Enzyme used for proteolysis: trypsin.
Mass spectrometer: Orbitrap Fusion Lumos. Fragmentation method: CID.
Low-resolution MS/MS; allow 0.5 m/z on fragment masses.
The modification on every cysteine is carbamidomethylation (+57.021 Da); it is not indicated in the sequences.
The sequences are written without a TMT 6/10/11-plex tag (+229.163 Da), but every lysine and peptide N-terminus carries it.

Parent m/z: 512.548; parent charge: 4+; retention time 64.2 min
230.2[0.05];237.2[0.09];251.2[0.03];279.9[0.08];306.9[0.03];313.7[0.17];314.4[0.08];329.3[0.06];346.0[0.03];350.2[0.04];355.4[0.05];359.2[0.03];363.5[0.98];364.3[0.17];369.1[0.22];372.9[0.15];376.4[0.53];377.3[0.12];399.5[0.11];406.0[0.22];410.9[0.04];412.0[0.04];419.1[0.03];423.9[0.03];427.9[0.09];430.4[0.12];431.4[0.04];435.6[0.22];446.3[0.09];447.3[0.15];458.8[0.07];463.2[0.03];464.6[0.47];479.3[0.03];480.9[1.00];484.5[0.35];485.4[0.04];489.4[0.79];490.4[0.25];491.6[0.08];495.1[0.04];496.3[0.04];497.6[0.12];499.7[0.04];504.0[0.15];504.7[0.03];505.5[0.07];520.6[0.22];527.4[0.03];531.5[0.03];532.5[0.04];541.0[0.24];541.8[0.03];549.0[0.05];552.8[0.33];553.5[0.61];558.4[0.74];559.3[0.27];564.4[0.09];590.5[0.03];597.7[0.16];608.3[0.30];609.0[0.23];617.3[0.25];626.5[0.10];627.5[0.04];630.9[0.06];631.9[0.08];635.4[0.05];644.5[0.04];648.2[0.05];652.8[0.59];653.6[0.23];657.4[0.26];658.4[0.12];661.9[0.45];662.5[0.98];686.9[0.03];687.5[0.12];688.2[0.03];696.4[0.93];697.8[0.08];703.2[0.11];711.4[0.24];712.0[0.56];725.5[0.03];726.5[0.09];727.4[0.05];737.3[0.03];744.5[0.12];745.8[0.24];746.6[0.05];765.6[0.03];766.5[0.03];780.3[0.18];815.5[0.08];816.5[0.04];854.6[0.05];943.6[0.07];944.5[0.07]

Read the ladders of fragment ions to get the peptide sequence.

The precursor m/z of 512.548 at charge 4+ translates to a neutral mass of 2046.163 Da.

Take water plus a proton (19.018) as the start and read the y series from the C-terminus:
y1 376.4: +357.4 = K(+229.16)
y2 489.4: +113.0 = L/I
y3 626.5: +137.1 = H
y4 725.5: +99.0 = V
y5 854.6: +129.1 = E
Final y -> MH+: 1192.6 = an unresolved gap

b ions: N-terminus first, starting mass one proton (1.007):
b2 430.4: +429.4 = a gap that fits A + E, or L/I + S, or T + V, after taking off the terminal +229.16 (order open)
b3 558.4: +128.0 = Q
b4 657.4: +99.0 = V
b5 744.5: +87.1 = S
b6 815.5: +71.0 = A
b7 943.6: +128.1 = Q

Joining the ladders at b 943.6 and y 854.6: 250.0 = a gap that fits H + L/I, or S + Y (order open)

From these steps alone: {429.4}QVSAQ{250.0}EVHLK. I and L are not distinguished.

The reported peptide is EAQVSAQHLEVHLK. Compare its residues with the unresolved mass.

[TMT6plex]-EA weighs 429.243, for the gap of 429.4.
HL weighs 250.143, for the gap of 250.0.
Total: 2046.163 Da calculated, 2046.163 Da from the precursor.

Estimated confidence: 0.99
Interpreted peaks: 363.5 [y4²⁺]; 696.4 [y10²⁺]; 489.4 [y2]; 558.4 [b3]; 652.8 [y9²⁺]; 376.4 [y1]; 464.6 [y10³⁺]; 661.9 [b10²⁺]; 484.5 [y6²⁺]; 552.8 [y7²⁺]; 559.3 [b3 isotope]; 657.4 [b4]; 617.3 [y8²⁺]; 490.4 [y2 isotope]; 541.0 [b8²⁺]; 745.8 [y11²⁺]; 711.4 [b11²⁺]; 435.6 [y9³⁺]; 369.1 [y7³⁺]; 520.6 [b12³⁺]; 780.3 [b12²⁺]; 313.7 [y3²⁺]; 597.7 [b9²⁺]; 497.6 [y11³⁺]; 377.3 [y1 isotope]; 658.4 [b4 isotope]; 430.4 [b2]; 744.5 [b5]; 626.5 [y3]; 427.9 [y5²⁺]; 726.5 [b5-H2O]; 815.5 [b6]; 943.6 [b7]; 854.6 [y5]; 816.5 [b6 isotope]; 627.5 [y3 isotope]; 431.4 [b2 isotope]; 725.5 [y4]